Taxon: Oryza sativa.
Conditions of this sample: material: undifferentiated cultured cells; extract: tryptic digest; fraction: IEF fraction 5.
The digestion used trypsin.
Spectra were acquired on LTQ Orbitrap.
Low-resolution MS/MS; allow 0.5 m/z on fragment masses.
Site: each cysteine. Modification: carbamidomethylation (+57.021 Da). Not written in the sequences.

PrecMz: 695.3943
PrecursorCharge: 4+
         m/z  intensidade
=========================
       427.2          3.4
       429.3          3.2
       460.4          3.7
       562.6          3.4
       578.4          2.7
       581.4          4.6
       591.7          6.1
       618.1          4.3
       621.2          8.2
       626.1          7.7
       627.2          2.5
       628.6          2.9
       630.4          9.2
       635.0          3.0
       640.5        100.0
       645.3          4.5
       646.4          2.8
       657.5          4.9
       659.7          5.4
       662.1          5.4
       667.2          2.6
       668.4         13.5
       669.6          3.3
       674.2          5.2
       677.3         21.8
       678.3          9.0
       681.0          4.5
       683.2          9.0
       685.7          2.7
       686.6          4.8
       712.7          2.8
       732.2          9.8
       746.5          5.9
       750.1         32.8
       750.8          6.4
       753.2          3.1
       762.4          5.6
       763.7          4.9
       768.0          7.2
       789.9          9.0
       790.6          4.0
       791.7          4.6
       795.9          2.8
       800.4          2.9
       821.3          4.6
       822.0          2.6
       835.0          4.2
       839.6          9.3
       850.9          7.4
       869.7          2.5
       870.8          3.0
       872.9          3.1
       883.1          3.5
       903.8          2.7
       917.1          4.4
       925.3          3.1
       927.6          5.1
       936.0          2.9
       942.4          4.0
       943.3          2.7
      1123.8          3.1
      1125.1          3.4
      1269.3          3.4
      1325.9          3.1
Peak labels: 869.7 -> y(8); 640.5 -> y(12)²⁺; 746.5 -> y(14)²⁺ +LV; 839.6 -> y(16)²⁺ +VS; 683.2 -> y(20)³⁺; 750.1 -> b(14)²⁺; 677.3 -> y(20)-H2O³⁺; 732.2 -> b(6) or y(21)³⁺; 789.9 -> y(15)²⁺ or b(15)-H2O²⁺
Top hit: LFPNLFGQPSVSLVPSPEPASTRPLK, high, 90%
Calculated monoisotopic mass: 2777.5116 Da
Mass error: +13.1 ppm
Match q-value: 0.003
Protein match: Pyrophosphate--fructose 6-phosphate 1-phosphotransferase subunit beta (PFP-BETA, A3BA88)
Location: 72-97
Organism: Oryza sativa
Residues the ladder does not order: L1-F6, G7-S10, V11-S12, L13-V14, P15-E18, P19-K26